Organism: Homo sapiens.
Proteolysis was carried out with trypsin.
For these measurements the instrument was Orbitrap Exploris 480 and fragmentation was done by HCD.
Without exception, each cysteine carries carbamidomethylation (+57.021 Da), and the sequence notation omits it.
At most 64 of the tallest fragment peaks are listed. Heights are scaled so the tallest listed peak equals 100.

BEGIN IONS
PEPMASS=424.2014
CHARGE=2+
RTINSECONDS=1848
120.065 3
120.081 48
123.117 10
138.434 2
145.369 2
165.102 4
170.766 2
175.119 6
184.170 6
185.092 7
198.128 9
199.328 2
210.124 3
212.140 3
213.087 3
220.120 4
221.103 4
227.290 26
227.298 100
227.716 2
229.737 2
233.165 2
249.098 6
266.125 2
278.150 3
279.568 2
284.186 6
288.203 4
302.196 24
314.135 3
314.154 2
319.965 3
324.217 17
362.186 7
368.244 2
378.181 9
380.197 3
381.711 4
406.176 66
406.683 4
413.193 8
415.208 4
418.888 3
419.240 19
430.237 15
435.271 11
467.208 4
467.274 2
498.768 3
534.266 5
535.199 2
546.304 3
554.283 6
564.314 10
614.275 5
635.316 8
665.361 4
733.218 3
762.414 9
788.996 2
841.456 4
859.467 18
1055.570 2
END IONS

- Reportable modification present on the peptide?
  No, none to report.

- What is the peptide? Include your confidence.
  DPTDPFR 0.95

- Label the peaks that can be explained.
  175.119	y1
419.240	y3
534.266	y4
635.316	y5
213.087	b2
314.135	b3
185.092	a2
120.081	imm. F

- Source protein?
  Laminin subunit alpha-5 (LAMA5, O15230), residues 313 to 319.